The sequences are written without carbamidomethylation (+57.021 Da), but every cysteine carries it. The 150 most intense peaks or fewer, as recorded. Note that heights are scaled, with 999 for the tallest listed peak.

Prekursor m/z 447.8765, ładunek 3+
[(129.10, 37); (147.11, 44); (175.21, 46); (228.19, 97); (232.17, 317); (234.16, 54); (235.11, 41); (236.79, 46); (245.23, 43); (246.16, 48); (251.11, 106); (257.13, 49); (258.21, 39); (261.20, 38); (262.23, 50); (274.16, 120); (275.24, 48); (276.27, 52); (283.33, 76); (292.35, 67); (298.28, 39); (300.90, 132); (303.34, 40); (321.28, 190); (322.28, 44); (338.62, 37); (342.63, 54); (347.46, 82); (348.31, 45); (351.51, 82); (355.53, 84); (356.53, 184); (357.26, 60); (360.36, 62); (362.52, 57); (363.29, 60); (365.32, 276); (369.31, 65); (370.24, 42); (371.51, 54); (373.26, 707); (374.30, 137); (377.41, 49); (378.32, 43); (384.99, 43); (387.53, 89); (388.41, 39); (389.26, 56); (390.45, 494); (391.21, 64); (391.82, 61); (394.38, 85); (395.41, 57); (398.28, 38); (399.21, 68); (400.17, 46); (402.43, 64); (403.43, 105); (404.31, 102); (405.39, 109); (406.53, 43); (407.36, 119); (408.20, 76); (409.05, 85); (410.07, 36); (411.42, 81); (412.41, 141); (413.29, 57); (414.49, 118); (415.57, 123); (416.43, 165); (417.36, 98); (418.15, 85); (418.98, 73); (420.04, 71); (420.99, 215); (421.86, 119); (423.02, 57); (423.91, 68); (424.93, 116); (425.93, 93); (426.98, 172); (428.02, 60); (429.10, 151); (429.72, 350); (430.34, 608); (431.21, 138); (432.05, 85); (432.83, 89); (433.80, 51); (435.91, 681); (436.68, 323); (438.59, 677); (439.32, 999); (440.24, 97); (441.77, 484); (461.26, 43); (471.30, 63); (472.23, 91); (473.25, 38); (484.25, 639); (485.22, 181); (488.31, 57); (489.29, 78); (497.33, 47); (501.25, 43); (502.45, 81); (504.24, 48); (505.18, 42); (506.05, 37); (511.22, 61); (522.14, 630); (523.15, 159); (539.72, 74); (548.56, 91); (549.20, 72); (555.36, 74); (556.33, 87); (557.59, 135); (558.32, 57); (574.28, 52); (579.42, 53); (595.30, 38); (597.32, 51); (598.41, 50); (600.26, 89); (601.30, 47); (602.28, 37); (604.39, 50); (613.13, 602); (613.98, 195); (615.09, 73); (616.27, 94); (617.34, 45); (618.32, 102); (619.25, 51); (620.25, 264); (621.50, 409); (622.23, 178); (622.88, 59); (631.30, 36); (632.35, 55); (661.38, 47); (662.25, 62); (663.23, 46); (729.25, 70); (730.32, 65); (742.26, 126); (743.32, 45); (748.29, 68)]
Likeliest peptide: VKEDQEEYSSK
Certainty: 99%
Monoisotopic mass: 1340.6096 Da
Precursor error: -1.4 ppm
Share of listed intensity explained: 21%
Bond coverage: 9 of 10
Measured neutral mass: 1340.608 Da
Fragment annotation:
- 147.11: y1
- 234.16: y2
- 321.28: y3
- 484.25: y4
- 613.13: y5
- 742.26: y6
- 435.91: y7^2
- 228.19: b2
- 357.26: b3
- 472.23: b4
- 600.26: b5
- 300.90: b5^2
- 729.25: b6
- 365.32: b6^2
- 429.72: b7^2
- 473.25: b4 isotope
- 485.22: y4 isotope
- 601.30: b5 isotope
- 613.98: y5 isotope
- 743.32: y6 isotope

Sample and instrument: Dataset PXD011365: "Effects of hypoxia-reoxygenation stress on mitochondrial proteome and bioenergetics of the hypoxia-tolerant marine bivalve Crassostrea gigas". Organism of origin: Magallana gigas. Experimental condition: material: gill mitochondria; extract: phosphoprotein-enriched mitochondrial proteins. Enzyme: trypsin. Fragment tolerance: 0.5 m/z.